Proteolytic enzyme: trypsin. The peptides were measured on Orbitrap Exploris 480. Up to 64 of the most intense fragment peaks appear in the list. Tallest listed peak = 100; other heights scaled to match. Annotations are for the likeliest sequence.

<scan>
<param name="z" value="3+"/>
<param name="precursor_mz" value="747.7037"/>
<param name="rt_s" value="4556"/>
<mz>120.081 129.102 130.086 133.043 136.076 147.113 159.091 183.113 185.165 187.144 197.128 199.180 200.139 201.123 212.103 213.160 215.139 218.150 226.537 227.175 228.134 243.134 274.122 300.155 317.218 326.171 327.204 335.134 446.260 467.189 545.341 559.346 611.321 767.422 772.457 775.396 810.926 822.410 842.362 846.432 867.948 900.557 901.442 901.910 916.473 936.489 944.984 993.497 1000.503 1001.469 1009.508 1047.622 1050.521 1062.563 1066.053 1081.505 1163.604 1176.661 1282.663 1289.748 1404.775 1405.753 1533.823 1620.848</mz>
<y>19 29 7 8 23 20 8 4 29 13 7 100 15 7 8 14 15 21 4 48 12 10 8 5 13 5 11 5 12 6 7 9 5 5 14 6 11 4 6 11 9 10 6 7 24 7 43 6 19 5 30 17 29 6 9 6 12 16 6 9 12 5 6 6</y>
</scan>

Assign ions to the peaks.
y1 (147.113); y4 (545.341); y6 (775.396); y7 (846.432); y8 (993.497); y9 (1050.521); y10 (1163.604); b2 (213.160); b3 (327.204); y1-H2O (129.102); y1-NH3 (130.086); y3-NH3++ (200.139); a2 (185.165); imm(F) (120.081); imm(C(cam)) (133.043); imm(Y) (136.076)

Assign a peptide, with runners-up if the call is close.
VLNLC(+57.02)SNNYLGFAN(+0.98)DERLK
Estimated probability: 0.95

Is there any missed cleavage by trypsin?
1, on the C-terminal side of R17.